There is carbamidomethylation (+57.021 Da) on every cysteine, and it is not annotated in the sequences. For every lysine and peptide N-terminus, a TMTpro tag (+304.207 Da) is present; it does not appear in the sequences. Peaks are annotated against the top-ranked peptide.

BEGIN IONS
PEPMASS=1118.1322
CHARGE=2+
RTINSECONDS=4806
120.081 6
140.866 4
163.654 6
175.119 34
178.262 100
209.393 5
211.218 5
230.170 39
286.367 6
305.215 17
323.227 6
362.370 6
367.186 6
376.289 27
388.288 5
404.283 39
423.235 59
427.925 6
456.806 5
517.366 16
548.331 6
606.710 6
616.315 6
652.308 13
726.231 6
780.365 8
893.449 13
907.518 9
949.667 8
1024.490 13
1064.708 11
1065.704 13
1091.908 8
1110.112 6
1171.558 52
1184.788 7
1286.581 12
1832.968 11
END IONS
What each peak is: y1 +R 175.12; y3 +FT 423.24; y6 +GGD 652.31; y7 +Q 780.37; y8 +I 893.45; y9 +M 1024.49; y10 +F 1171.56; y11 +D 1286.58; b1 +V 404.28; b2 +I 517.37; b3 +K 949.67; a1 376.29; F immonium 120.08; cleaved tag 305.22
Proposed sequence: VIKDFMIQGGDFTR
Est. probability: 0.99
Competing matches: none in contention
Formula: C89[13C]14H165N21[15N]4O27S
Theoretical neutral mass: 2234.2379 Da
Share of listed intensity explained: 52%
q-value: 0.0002
Source protein: Peptidyl-prolyl cis-trans isomerase B (Ppib, P24369)
Taxon: Mus musculus
Precursor neutral mass: 2234.250 Da
Residues whose order the peaks leave open: G9-D11, F12-T13

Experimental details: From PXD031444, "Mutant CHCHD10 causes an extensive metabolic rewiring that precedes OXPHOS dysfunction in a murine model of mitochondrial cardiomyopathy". The sample material stems from Mus musculus. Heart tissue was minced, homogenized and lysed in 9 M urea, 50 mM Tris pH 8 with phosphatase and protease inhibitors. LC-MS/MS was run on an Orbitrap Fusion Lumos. Sample conditions: material: heart. Proteins were proteolysed with trypsin. Instrument used: Orbitrap Fusion Lumos. Fragmentation used: HCD.